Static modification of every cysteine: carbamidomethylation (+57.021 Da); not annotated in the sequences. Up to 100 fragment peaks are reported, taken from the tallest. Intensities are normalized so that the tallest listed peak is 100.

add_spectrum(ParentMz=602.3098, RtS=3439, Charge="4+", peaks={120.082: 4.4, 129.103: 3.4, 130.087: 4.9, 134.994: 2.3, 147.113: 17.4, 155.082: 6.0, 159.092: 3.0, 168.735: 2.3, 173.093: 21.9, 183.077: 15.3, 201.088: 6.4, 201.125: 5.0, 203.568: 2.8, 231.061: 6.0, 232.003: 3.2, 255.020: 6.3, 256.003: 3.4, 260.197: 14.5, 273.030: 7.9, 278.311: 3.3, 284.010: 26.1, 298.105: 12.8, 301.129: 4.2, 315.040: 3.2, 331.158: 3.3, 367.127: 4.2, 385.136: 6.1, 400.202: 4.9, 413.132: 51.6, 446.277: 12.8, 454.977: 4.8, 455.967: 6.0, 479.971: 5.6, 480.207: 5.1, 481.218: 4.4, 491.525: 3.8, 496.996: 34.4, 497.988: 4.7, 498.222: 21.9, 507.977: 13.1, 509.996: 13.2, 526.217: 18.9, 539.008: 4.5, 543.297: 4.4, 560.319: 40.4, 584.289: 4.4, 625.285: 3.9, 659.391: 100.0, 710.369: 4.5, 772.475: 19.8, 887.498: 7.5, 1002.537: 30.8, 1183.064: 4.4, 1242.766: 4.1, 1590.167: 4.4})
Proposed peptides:
1) (ac)-TASPKEYTAGREADDIVNWLK	0.85
Modified residues: acetylation on the N-terminus
Formula: C106H164N28O36
Calculated monoisotopic mass: 2405.1863 Da
Error: +9.9 ppm
Explained intensity: 51%
Protein: Protein disulfide-isomerase (P4HB, P07237)
Precursor neutral mass: 2405.210 Da
Order not shown by the fragments: T1-E6, Y7-A13
What each peak is: 129.103 y1-H2O, 130.087 y1-NH3, 147.113 y1, 155.082 internal TA-H2O, 159.092 imm W, 173.093 internal TA, 183.077 internal EA-H2O, 201.088 internal EA, 231.061 internal DD, 260.197 y2, 301.129 internal NW, 446.277 y3, 543.297 y4-NH3, 560.319 y4, 584.289 y15+++, 659.391 y5, 772.475 y6, 887.498 y7, 1002.537 y8

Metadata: Sampled organism(s): Homo sapiens. Peptide fragmentation: HCD.